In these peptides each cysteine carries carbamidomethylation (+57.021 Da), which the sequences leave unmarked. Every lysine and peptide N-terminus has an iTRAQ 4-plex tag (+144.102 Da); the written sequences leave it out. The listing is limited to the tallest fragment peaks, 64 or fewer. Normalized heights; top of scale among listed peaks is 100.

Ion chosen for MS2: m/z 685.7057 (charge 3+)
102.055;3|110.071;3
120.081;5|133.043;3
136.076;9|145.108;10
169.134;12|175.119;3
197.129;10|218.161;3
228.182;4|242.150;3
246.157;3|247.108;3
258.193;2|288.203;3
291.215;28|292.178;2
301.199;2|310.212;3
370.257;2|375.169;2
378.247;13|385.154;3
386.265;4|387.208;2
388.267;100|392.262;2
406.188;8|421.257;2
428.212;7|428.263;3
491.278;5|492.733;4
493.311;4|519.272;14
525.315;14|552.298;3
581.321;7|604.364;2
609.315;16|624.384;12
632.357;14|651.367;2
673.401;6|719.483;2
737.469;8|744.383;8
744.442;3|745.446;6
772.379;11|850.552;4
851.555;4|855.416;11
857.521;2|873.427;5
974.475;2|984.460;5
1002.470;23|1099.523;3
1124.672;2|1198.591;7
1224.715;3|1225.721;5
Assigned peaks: E immonium (102.06); F immonium (120.08); Y immonium (136.08); intact tag (145.11); int PV-CO (169.13); int PV (197.13); int IAG (242.15); y1 (291.22); b1 (292.18); int PVI (310.21); y2-H2O (370.26); y2 (388.27); a4 (581.32); b4 (609.32); y5 (673.40); a5 (744.38); y6 (744.44); b5 (772.38); b6-H2O (855.42); y7 (857.52); b6 (873.43); a7 (974.48); b7-H2O (984.46); b7 (1002.47); b8 (1099.52); b9 (1198.59)
Best hit: FGPYYTEPVIAGLDPK (very strong)
PTMs: only the fixed ones | Elemental formula: C93[13C]6H147N19[15N]2O26 | Calculated mass: 2054.0968 Da | Precursor error: -0.8 ppm | Bond coverage: 11 of 15 | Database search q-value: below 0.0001 | From protein: Proteasome subunit beta type-3 (Psmb3, Q9R1P1) | Organism: Mus musculus | Order not shown by the fragments: G2-Y4, G12-D14

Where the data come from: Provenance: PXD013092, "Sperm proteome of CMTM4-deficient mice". Sample species: Mus musculus. Sample conditions: material: sperm; itraq mix: Cmtm4 knockout and wild type. Proteins were proteolysed with trypsin. Acquisition instrument: Q Exactive.